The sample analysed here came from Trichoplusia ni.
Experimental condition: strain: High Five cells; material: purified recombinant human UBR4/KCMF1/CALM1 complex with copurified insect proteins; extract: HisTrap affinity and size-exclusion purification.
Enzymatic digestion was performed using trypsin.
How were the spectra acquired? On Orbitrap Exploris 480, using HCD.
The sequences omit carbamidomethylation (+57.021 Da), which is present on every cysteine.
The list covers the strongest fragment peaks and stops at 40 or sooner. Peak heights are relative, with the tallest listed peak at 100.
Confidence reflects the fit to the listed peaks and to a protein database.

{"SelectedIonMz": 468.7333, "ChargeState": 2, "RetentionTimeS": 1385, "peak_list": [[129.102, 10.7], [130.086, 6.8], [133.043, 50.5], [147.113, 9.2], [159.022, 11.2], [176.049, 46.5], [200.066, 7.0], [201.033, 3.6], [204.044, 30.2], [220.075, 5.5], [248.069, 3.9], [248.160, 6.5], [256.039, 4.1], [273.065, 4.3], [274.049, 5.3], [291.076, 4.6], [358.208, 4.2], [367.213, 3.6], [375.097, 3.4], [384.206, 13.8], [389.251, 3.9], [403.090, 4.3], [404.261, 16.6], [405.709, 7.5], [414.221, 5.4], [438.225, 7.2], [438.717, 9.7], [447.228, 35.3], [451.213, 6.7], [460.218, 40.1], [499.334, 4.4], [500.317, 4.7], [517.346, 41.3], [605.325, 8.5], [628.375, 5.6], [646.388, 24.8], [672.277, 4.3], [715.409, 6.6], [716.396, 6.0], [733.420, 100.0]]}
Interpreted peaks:
| m/z | ion |
|---|---|
| 147.11 | y1 |
| 248.16 | y2 |
| 404.26 | y3 |
| 517.35 | y4 |
| 646.39 | y5 |
| 733.42 | y6 |
| 367.21 | y6^2 |
| 204.04 | b1 |
| 291.08 | b2 |
| 129.10 | y1-H2O |
| 130.09 | y1-NH3 |
| 499.33 | y4-H2O |
| 500.32 | y4-NH3 |
| 628.38 | y5-H2O |
| 715.41 | y6-H2O |
| 716.40 | y6-NH3 |
| 358.21 | y6-H2O^2 |
| 273.07 | b2-H2O |
| 672.28 | b5-NH3 |
| 176.05 | a1 |
| 460.22 | precursor-NH3^2 |
| 133.04 | immonium C(cam) |
Matches:
* [Carbamyl]-CSELRTK (0.90)
Formula: C36H65N13O14S | Error: +2.8 ppm | Share of listed intensity explained: 75% | Bond coverage: 6 of 6 | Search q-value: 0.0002 | Protein: Large ribosomal subunit protein uL29 (LOC113501556, A0A7E5WEG5) | Protein positions: 6-12 | Precursor neutral mass: 935.452 Da